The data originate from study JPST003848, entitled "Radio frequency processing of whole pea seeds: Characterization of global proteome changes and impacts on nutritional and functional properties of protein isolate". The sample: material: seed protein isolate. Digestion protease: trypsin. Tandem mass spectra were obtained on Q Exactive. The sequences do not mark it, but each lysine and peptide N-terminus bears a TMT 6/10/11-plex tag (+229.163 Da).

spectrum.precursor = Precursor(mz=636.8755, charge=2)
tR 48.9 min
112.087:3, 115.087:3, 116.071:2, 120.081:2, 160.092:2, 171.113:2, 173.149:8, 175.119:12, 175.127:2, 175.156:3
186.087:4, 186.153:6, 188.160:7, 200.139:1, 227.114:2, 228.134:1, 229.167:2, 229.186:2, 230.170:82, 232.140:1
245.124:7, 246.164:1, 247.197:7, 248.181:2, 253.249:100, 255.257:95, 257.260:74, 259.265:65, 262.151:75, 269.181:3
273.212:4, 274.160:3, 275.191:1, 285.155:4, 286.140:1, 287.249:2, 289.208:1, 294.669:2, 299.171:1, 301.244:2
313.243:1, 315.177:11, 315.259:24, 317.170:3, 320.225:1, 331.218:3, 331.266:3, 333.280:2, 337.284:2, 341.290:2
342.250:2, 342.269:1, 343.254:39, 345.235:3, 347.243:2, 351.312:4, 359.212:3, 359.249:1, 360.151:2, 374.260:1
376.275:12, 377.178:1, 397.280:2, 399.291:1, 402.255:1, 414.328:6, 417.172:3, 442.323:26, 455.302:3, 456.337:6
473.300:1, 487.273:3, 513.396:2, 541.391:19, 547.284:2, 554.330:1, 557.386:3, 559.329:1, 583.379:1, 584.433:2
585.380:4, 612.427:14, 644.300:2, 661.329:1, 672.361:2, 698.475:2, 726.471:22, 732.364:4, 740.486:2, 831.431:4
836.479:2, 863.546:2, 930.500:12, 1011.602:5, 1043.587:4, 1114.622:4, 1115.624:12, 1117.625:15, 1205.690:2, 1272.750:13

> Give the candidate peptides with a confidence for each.
LVVANIGDSR (prob. 99%)

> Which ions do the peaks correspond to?
- 112.09: immonium R-NH3
- 175.12: y1
- 230.17: cleaved tag
- 245.12: y2-NH3
- 262.15: y2
- 285.16: int VAN
- 286.14: int IGD
- 299.17: int ANI
- 315.26: a1
- 343.25: b1
- 360.15: y3-NH3
- 377.18: y3
- 414.33: a2
- 417.17: y4-NH3
- 442.32: b2
- 513.40: a3
- 541.39: b3
- 547.28: y5
- 584.43: a4
- 612.43: b4
- 644.30: y6-NH3
- 661.33: y6
- 698.48: a5
- 726.47: b5
- 732.36: y7
- 831.43: y8
- 930.50: y9
- 1011.60: b8
- 1272.75: precursor

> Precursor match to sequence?
theoretical_mz=636.8773; error=-2.8 ppm.